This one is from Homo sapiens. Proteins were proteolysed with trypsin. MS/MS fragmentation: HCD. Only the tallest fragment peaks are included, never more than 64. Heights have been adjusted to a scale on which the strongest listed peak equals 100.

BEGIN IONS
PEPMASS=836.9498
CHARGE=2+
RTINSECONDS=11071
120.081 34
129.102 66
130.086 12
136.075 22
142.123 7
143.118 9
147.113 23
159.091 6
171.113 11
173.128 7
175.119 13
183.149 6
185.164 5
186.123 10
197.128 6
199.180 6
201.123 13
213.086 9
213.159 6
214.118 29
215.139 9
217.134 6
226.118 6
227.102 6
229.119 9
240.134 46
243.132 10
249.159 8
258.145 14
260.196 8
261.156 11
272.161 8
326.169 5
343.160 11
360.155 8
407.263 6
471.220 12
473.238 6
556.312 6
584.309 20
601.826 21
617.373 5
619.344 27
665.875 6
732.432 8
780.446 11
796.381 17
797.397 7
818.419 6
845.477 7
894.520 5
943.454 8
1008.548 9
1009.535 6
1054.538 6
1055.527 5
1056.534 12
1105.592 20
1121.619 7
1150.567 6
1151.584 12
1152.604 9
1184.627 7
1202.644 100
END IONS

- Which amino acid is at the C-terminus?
  K = lysine.

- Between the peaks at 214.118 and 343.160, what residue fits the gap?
  Taking the difference yields 129.042, in agreement with glutamate (E), residue mass 129.043.

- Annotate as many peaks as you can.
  {"y1": 147.113, "y2": 260.196, "y3": 407.263, "y5": 619.344, "y6": 732.432, "y8": 1008.548, "y9": 1105.592, "y10": 1202.644, "y10^2": 601.826, "y11^2": 665.875, "b2": 214.118, "b3": 343.160, "y1-H2O": 129.102, "y1-NH3": 130.086, "y10-H2O": 1184.627, "a2": 186.123, "internal-PD": 213.086, "internal-IE-CO": 215.139, "internal-EK-H2O": 240.134, "internal-IE": 243.132, "internal-EK": 258.145, "internal-LPD": 326.169, "internal-PDF": 360.155, "internal-PPFE": 471.220, "internal-LPDF": 473.238, "internal-PPFEL": 584.309, "immonium F": 120.081}

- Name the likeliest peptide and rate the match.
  {"[Carbamyl]-GIEKPPFELPDFIK": "confident"}